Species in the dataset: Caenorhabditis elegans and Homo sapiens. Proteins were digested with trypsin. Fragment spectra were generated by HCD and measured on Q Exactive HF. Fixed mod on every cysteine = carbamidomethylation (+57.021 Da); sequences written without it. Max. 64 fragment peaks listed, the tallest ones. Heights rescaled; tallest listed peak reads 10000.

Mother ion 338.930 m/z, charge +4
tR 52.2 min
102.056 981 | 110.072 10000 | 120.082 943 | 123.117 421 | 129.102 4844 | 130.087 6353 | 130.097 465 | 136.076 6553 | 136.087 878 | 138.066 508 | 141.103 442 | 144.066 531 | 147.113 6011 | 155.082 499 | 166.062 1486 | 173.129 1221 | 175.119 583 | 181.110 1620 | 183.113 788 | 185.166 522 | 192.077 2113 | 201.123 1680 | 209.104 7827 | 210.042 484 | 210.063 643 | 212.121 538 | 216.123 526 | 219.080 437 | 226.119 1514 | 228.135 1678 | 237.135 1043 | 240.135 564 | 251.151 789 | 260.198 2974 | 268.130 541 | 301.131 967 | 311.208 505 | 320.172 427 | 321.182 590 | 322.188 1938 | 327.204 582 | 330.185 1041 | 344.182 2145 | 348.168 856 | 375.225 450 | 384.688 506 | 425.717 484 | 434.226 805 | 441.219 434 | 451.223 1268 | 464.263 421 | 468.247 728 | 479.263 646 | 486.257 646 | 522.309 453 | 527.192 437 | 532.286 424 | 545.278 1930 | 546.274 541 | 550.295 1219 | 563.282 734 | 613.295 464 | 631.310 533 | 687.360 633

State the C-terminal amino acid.
K (lysine).

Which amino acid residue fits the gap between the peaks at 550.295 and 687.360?
The interval measures 137.065 and matches histidine (H), residue mass 137.059.

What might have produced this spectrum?
- AHLEVHYQDLK, probability 99%

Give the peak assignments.
102.056 is immonium E | 110.072 is immonium H | 129.102 is y1-18 | 130.087 is y1-17 | 136.076 is immonium Y | 147.113 is y1 | 181.110 is a2 | 209.104 is b2 | 226.119 is b4^2 | 237.135 is int(VH) | 251.151 is int(HL) | 260.198 is y2 | 301.131 is int(HY) | 322.188 is b3 | 344.182 is b6^2 | 375.225 is y3 | 425.717 is b7^2 | 479.263 is int(HLEV) | 486.257 is y4-17 | 532.286 is b5-18 | 550.295 is b5 | 687.360 is b6

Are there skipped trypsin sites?
Missed sites: 0.

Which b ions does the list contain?
b2, b3, b4, b5, b6 and b7.